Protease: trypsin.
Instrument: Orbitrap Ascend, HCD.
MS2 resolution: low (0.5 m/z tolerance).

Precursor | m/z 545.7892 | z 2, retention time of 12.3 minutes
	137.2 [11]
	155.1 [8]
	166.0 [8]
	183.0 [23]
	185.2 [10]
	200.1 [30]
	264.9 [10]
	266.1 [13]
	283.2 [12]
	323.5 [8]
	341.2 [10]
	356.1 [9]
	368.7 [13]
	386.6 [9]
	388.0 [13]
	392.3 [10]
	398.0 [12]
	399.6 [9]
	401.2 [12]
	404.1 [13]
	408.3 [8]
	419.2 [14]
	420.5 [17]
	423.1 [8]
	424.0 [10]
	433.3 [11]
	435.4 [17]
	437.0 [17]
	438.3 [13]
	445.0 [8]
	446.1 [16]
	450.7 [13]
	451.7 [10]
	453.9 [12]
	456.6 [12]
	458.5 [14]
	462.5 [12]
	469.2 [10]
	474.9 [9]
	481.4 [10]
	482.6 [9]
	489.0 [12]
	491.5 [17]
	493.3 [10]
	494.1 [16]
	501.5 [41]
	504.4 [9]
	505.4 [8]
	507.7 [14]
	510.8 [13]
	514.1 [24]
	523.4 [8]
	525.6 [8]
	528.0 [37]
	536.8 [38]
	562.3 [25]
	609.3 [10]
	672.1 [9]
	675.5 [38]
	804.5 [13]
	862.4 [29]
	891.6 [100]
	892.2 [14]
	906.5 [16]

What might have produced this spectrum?
AQSELAAHQK[Label:13C(6)15N(2)] - 0.99

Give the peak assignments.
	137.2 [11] y1-H2O+
	155.1 [8] y1+
	166.0 [8] n/a
	183.0 [23] b2-NH3+
	185.2 [10] n/a
	200.1 [30] b2+
	264.9 [10] n/a
	266.1 [13] n/a
	283.2 [12] y2+
	323.5 [8] n/a
	341.2 [10] n/a
	356.1 [9] n/a
	368.7 [13] n/a
	386.6 [9] n/a
	388.0 [13] n/a
	392.3 [10] n/a
	398.0 [12] n/a
	399.6 [9] n/a
	401.2 [12] n/a
	404.1 [13] n/a
	408.3 [8] n/a
	419.2 [14] n/a
	420.5 [17] y3+
	423.1 [8] n/a
	424.0 [10] n/a
	433.3 [11] n/a
	435.4 [17] n/a
	437.0 [17] n/a
	438.3 [13] n/a
	445.0 [8] n/a
	446.1 [16] n/a
	450.7 [13] n/a
	451.7 [10] n/a
	453.9 [12] n/a
	456.6 [12] n/a
	458.5 [14] n/a
	462.5 [12] n/a
	469.2 [10] n/a
	474.9 [9] n/a
	481.4 [10] n/a
	482.6 [9] n/a
	489.0 [12] n/a
	491.5 [17] y4+
	493.3 [10] n/a
	494.1 [16] n/a
	501.5 [41] y9-H2O++
	504.4 [9] n/a
	505.4 [8] n/a
	507.7 [14] n/a
	510.8 [13] n/a
	514.1 [24] n/a
	523.4 [8] n/a
	525.6 [8] n/a
	528.0 [37] n/a
	536.8 [38] p-H2O++
	562.3 [25] y5+
	609.3 [10] n/a
	672.1 [9] n/a
	675.5 [38] y6+
	804.5 [13] y7+
	862.4 [29] n/a
	891.6 [100] y8+
	892.2 [14] n/a
	906.5 [16] n/a

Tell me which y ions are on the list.
y1, y2, y3, y4, y5, y6, y7 and y8.

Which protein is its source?
Proteasome subunit alpha type-1 (PSMA1, P25786), residues 52 to 61.

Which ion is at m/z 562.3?
The m/z 562.3 peak is y5+, meaning the last 5 residues (AAHQK), charge 1+.

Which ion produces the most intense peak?
Peak m/z 891.6 -> y8+: the last 8 residues (SELAAHQK), charge 1+.